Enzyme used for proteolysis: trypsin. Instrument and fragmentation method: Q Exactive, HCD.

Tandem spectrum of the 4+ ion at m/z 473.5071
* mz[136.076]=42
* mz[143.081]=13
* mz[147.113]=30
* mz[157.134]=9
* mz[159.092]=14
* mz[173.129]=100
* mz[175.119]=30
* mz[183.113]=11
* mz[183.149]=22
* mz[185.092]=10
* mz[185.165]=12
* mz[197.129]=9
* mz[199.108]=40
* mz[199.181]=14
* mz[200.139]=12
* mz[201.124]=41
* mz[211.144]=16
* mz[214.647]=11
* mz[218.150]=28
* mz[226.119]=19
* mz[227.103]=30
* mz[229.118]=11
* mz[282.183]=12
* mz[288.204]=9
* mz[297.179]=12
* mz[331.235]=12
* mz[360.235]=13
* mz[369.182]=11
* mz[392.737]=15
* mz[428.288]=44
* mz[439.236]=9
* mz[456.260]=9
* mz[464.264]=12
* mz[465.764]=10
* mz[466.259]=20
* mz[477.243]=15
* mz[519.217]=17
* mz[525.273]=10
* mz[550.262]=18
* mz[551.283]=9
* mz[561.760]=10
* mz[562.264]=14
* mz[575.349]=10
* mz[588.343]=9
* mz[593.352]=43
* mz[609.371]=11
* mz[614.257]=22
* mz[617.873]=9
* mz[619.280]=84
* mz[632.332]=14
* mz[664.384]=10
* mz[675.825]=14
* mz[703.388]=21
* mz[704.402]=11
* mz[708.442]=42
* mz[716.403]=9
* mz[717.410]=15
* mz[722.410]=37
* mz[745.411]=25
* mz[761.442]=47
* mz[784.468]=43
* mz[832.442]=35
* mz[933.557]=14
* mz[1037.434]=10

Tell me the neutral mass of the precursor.
The value is 1889.999 Da, the product of (m/z − 1.00728) and 4.

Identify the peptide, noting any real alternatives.
TVWHRPQGC(+57.02)DIIPLAK
Estimated probability: 99%

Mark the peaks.
ion	m/z
y_1	147.113
y_2	218.150
y_3	331.235
y_4	428.288
y_4 2+	214.647
b_2	201.124
b_10 2+	619.280
b_11 2+	675.825
y_2-H2O	200.139
y_8-H2O 2+	456.260
b_2-H2O	183.113
a_2	173.129
internal-PLA	282.183
imm. W	159.092

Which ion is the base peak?
It is a_2 at m/z 173.129: the first 2 residues (TV), charge 1+, minus CO.